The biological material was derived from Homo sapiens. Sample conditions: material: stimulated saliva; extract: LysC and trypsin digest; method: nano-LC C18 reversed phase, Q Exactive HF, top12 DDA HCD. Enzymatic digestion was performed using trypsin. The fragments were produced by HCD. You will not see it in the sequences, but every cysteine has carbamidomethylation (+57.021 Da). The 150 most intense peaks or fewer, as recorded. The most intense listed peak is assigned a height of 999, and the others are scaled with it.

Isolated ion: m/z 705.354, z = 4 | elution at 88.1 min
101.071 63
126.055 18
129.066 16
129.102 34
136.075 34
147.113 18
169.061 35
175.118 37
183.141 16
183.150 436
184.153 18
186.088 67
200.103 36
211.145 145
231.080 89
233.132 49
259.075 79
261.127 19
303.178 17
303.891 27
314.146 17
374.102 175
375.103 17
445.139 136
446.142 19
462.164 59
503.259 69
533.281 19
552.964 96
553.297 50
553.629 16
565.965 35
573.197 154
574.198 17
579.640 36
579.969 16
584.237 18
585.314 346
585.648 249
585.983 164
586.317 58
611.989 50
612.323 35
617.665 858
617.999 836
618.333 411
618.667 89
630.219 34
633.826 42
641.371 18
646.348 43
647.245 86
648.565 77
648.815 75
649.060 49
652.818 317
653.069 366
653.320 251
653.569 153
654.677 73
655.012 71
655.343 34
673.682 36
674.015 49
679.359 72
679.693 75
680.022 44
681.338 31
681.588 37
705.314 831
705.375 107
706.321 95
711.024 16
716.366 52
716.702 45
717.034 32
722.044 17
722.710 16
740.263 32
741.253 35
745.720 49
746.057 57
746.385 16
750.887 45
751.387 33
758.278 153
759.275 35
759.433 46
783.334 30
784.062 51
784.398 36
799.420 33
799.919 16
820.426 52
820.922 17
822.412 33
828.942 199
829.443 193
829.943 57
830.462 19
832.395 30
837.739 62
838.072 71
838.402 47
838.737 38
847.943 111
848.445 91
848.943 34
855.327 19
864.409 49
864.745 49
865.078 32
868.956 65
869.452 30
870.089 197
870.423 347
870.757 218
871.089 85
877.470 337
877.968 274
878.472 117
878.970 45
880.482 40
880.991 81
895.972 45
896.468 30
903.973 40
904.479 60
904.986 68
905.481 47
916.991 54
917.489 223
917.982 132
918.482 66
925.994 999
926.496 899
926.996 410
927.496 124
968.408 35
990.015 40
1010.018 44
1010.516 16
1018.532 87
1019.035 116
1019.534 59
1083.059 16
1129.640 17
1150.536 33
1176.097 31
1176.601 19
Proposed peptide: PLPCDAQ(+0.98)GQPPPCNRPGFVTVTRPR, 90%
Formula: C121H192N38O36S2
Explained intensity: 69%
Cleavages seen: 10 of 24
Source protein: Mucin-5B (MUC5B, Q9HC84)
Taxon: Homo sapiens
Marked peaks:
101.071 imm(Q)
175.118 y1
183.150 a2
184.153 a2 iso1
186.088 internal GQ
211.145 b2
552.964 y14^3
553.297 y14^3 iso1
553.629 y14^3 iso2
573.197 internal PCDAQ(+0.98)
574.198 internal PCDAQ(+0.98) iso1
585.314 y15^3
585.648 y15^3 iso1
585.983 y15^3 iso2
586.317 y15^3 iso3
617.665 y16^3
617.999 y16^3 iso1
618.333 y16^3 iso2
618.667 y16^3 iso3
630.219 internal PCDAQ(+0.98)G
652.818 y23^4
653.069 y23^4 iso1
653.320 y23^4 iso2
653.569 y23^4 iso3
679.359 y18^3
679.693 y18^3 iso1
680.022 y18^3 iso2
783.334 b7
820.426 y14-17^2
820.922 y14-17^2 iso1
828.942 y14^2
829.443 y14^2 iso1
829.943 y14^2 iso2
837.739 y22^3
838.072 y22^3 iso1
838.402 y22^3 iso2
838.737 y22^3 iso3
868.956 y15-17^2
869.452 y15-17^2 iso1
870.089 y23^3
870.423 y23^3 iso1
870.757 y23^3 iso2
871.089 y23^3 iso3
877.470 y15^2
877.968 y15^2 iso1
878.472 y15^2 iso2
878.970 y15^2 iso3
916.991 y16-18^2
917.489 y16-17^2
925.994 y16^2
926.496 y16^2 iso1
926.996 y16^2 iso2
927.496 y16^2 iso3
968.408 b9
990.015 y17^2
1010.018 y18-17^2
1010.516 y18-17^2 iso1
1018.532 y18^2
1019.035 y18^2 iso1
1019.534 y18^2 iso2
1129.640 y10
1176.097 y21^2
1176.601 y21^2 iso1